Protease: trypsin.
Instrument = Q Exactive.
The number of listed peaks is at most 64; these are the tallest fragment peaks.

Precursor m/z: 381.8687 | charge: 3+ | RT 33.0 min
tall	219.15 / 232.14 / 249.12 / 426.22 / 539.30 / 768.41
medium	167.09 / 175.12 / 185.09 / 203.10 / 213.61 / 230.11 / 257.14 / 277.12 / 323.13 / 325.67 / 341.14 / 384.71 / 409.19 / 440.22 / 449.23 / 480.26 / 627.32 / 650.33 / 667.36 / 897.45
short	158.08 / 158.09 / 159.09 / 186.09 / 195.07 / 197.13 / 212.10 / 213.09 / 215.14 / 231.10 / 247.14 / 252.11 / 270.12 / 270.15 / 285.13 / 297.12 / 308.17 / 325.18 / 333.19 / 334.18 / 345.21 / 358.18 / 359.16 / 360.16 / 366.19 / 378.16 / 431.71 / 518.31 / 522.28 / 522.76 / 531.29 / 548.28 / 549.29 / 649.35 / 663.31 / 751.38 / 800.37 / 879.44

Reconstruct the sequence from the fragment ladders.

The precursor is at m/z 381.8687, its charge is 3+, and its neutral mass is 1142.584 Da.

With water plus a proton (19.018) as the starting point, the y ladder from the C-terminus reads:
y1 175.12: +156.10 = R
y2 232.14: +57.02 = G
y3 426.22: +194.08 = H(+57.02)
y4 539.30: +113.08 = L/I
y5 667.36: +128.06 = Q
y6 768.41: +101.05 = T
y7 897.45: +129.04 = E
Final y -> MH+: 246.14 = a gap (could be F + V, in either order)

Together the steps give (246.14 Da)ETQLH[Carbamidomethyl]GR, with each open stretch written as its mass. Leu and Ile weigh the same, so both are written L.

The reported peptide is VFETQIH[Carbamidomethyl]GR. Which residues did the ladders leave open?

Gap 246.14 -> VF (246.137)
Calculated mass 1142.583 Da; observed 1142.584 Da.

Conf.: probable, 90%
Peak identities: 158.09 y1-NH3; 175.12 y1; 203.10 int(ET-CO); 212.10 int(TQ-H2O); 213.09 int(ET-H2O); 213.61 y3 2+; 219.15 a2; 230.11 int(TQ); 231.10 int(ET); 232.14 y2; 247.14 b2; 249.12 int(FE-CO); 252.11 int(H[Carbamidomethyl]G); 270.15 y4 2+; 277.12 int(FE); 308.17 int(IH[Carbamidomethyl]); 325.67 y5-NH3 2+; 334.18 y5 2+; 341.14 int(ETQ-H2O); 359.16 int(ETQ); 360.16 int(FET-H2O); 378.16 int(FET); 384.71 y6 2+; 409.19 y3-NH3; 426.22 y3; 440.22 y7-H2O 2+; 449.23 y7 2+; 522.28 y4-NH3; 522.76 y8 2+; 539.30 y4; 650.33 y5-NH3; 667.36 y5; 751.38 y6-NH3; 768.41 y6; 879.44 y7-H2O; 897.45 y7